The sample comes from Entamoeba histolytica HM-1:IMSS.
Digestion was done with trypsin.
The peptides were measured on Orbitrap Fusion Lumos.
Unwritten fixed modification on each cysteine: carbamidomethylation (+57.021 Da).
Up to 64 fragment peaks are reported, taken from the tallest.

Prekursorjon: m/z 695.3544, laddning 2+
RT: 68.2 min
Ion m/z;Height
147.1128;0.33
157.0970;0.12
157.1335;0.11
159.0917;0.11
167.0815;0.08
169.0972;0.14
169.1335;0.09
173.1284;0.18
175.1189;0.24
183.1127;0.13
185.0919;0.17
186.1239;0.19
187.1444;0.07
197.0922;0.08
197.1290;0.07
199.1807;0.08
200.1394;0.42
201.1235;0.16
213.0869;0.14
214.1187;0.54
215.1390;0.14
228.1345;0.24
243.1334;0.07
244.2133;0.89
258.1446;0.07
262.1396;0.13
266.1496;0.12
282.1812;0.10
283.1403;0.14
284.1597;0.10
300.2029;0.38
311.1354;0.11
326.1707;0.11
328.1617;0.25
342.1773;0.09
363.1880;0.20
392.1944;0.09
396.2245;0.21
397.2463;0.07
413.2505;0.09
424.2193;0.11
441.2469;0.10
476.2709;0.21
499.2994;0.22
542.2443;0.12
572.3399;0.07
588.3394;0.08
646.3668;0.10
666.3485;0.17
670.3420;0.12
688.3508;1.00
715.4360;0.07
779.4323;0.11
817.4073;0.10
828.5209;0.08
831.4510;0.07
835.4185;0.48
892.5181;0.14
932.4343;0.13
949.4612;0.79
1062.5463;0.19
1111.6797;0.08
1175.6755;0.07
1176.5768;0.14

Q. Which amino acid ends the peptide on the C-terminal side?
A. Lysine (K).

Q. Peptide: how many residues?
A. Residues: 13.

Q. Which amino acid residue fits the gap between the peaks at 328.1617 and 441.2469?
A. gap=113.0852; residue=leucine or isoleucine (L/I); residue mass=113.0841

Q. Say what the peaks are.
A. {"688.3508": "y_6", "949.4612": "y_8", "214.1187": "b_3", "835.4185": "y_7", "200.1394": "internal NI-CO", "147.1128": "y_1", "328.1617": "b_4", "228.1345": "internal NI", "476.2709": "y_4", "363.1880": "y_3", "1062.5463": "y_9", "186.1239": "a_3", "185.0919": "internal PD-CO", "215.1390": "internal LT", "213.0869": "internal PD", "932.4343": "y_8-NH3", "262.1396": "y_2", "670.3420": "y_6-H2O", "157.0970": "internal GV", "542.2443": "internal PDLTD", "424.2193": "b_5-NH3", "311.1354": "b_4-NH3", "326.1707": "internal PDL", "441.2469": "b_5", "817.4073": "y_7-H2O", "342.1773": "internal NIN", "413.2505": "a_5", "187.1444": "internal LT-CO", "197.1290": "internal LT-H2O"}

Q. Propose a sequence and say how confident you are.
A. GGVNINFPDLTDK
Match probability: 99%

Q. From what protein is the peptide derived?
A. Short chain dehydrogenase family protein (EHI_158310, C4M2F0), residues 24 to 36.

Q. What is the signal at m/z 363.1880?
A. At m/z 363.1880 the ion is y_3, which denotes the last 3 residues (TDK), charge 1+.